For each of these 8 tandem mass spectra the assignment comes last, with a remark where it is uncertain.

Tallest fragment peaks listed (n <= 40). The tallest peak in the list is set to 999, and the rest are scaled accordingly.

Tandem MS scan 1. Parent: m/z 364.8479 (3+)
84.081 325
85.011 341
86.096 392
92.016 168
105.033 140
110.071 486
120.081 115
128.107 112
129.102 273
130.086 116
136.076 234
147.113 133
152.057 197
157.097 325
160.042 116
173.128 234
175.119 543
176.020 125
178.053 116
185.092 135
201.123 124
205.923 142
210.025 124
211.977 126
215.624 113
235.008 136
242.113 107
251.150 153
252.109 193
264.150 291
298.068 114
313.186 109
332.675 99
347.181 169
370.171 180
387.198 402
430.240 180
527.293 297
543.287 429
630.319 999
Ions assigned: none made
Top candidate: not identified

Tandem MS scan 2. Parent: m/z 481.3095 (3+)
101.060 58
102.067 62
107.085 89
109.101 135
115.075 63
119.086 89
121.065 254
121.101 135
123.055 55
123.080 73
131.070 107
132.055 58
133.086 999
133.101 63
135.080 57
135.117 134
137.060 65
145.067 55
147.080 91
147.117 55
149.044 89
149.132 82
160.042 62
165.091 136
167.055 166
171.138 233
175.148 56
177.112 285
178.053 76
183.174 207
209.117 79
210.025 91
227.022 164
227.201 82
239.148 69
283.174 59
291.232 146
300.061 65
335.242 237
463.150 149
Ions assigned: none made
Top candidate: no peptide assigned

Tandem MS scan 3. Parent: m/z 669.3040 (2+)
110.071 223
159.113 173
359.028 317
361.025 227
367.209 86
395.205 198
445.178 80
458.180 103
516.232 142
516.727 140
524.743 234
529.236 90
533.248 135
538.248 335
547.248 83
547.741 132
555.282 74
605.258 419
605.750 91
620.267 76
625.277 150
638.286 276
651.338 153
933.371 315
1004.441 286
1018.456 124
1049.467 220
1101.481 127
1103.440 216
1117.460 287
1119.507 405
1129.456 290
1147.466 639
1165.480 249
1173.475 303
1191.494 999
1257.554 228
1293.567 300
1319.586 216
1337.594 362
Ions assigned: none made
Top candidate: not identified

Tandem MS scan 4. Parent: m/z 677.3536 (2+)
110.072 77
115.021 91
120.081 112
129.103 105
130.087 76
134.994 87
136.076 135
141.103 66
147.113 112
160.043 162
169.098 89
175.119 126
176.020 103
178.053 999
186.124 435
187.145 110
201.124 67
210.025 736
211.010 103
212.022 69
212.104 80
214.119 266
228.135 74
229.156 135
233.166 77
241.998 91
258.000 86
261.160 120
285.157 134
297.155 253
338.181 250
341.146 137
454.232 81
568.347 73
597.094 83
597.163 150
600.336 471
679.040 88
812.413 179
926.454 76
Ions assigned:
| m/z | ion |
|---|---|
| 147.113 | y1+ |
| 600.336 | y5+ |
| 812.413 | y7+ |
| 926.454 | y8+ |
| 214.119 | b2+ |
| 129.103 | y1-H2O+ |
| 130.087 | y1-NH3+ |
| 297.155 | b3-H2O+ |
| 186.124 | a2+ |
| 341.146 | internal PNE |
| 454.232 | internal PNEI |
Top candidate: NVTLNPDPNEIK (good)

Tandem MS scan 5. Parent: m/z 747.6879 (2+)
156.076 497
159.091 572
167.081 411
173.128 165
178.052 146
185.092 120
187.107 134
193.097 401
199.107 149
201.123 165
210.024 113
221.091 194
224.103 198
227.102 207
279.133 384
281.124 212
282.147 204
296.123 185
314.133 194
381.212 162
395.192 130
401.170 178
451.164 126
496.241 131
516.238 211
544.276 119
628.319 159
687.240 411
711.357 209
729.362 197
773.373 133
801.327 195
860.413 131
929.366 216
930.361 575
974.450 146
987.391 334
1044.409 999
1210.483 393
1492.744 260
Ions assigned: none made
Top candidate: no confident match

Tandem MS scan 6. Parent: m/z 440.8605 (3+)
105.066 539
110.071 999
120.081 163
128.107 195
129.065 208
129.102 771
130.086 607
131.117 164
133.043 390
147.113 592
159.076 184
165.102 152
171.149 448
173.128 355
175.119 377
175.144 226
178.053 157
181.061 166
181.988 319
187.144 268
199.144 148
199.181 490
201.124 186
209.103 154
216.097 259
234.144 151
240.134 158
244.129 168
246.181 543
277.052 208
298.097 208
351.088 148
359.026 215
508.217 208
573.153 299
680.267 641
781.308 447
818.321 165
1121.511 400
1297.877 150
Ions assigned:
| m/z | ion |
|---|---|
| 147.113 | y1+ |
| 246.181 | y2+ |
| 818.321 | y6+ |
| 216.097 | b2+ |
| 129.102 | y1-H2O+ |
| 130.086 | y1-NH3+ |
| 573.153 | internal C(cam)HC(cam)D |
| 110.071 | imm(H) |
| 133.043 | imm(C(cam)) |
Top candidate: SQTSVC(cam)HC(cam)DVK (good)

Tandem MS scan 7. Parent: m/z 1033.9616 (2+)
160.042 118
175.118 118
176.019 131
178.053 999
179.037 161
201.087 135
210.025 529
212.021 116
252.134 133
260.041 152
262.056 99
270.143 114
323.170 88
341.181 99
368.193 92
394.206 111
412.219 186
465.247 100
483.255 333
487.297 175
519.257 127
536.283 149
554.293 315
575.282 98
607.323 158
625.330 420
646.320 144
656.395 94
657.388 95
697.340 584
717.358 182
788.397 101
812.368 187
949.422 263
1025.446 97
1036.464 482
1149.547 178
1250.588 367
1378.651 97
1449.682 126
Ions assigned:
| m/z | ion |
|---|---|
| 175.118 | y1+ |
| 697.340 | y6+ |
| 812.368 | y7+ |
| 949.422 | y8+ |
| 1036.464 | y9+ |
| 1149.547 | y10+ |
| 575.282 | y10++ |
| 1250.588 | y11+ |
| 1378.651 | y12+ |
| 1449.682 | y13+ |
| 201.087 | b2+ |
| 1025.446 | precursor-NH3++ |
Top candidate: AEESNSAQTLSHDGGFFNR (firm)

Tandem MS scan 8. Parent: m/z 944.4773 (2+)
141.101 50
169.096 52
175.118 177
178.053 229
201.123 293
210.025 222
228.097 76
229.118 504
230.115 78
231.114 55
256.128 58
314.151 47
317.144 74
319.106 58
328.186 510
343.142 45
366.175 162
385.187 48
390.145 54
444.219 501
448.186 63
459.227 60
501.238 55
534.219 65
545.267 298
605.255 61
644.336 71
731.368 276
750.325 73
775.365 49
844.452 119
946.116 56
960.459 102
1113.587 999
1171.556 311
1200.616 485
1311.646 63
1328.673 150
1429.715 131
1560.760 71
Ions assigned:
| m/z | ion |
|---|---|
| 175.118 | y1+ |
| 444.219 | y4+ |
| 545.267 | y5+ |
| 644.336 | y6+ |
| 731.368 | y7+ |
| 844.452 | y8+ |
| 1113.587 | y11+ |
| 1200.616 | y12+ |
| 1328.673 | y13+ |
| 1429.715 | y14+ |
| 1560.760 | y15+ |
| 229.118 | b2+ |
| 328.186 | b3+ |
| 459.227 | b4+ |
| 775.365 | b7+ |
| 1311.646 | y13-NH3+ |
| 201.123 | a2+ |
| 141.101 | internal PA-CO |
| 169.096 | internal PA |
| 230.115 | internal TQ |
| 231.114 | internal VM |
| 256.128 | internal SPA |
| 317.144 | internal TQS |
| 448.186 | internal MTQS |
Top candidate: DIVMTQSPATLSVTPGDR (firm)

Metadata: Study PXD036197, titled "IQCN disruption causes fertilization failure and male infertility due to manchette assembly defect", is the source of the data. The sample derives from Mus musculus. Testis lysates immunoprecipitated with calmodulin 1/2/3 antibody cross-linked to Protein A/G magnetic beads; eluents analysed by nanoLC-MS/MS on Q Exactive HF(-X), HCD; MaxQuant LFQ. Digested with trypsin. Recorded on Q Exactive HF. Fragments with a clear isotope pattern were recalculated as singly charged ions.